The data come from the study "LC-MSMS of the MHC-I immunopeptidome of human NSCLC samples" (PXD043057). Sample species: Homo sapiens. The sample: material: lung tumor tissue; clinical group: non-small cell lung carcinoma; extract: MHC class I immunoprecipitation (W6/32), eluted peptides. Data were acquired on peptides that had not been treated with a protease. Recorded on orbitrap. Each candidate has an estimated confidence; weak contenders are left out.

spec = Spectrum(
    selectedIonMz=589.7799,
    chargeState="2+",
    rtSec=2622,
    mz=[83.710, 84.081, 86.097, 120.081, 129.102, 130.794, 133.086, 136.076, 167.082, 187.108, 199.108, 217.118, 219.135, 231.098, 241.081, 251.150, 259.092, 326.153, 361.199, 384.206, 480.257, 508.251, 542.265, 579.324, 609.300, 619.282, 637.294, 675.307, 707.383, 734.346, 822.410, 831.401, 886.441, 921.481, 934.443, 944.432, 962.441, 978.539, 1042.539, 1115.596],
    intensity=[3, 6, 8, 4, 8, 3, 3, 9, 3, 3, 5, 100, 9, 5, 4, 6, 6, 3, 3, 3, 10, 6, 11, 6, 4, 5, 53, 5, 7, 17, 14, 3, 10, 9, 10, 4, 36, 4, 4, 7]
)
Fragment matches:
  217.118 y2
  637.294 b5
  962.441 b8
  734.346 b6
  542.265 y5
  934.443 a8
  86.097 L/I immonium
  251.150 b2
  508.251 b4
  199.108 y2-H2O
  619.282 b5-H2O
  944.432 b8-H2O
  609.300 a5
  326.153 internal PPM
  361.199 b3-H2O
  831.401 b7
Assignment: HLQEEPPMPT (0.99)
Bond coverage: 6 of 9
Protein match: Inositol-3-phosphate synthase 1 (ISYNA1, Q9NPH2)
Residues: 548-557
Species: Homo sapiens
Residues the ladder does not order: H1-L2, Q3-E4, P9-T10
Looks chimeric with: EEVDQVARAY, 2+, precursor 590.28. Ions: b2 259.092, y4 480.257, y5 579.324, y6 707.383, y7 822.410, y8 921.481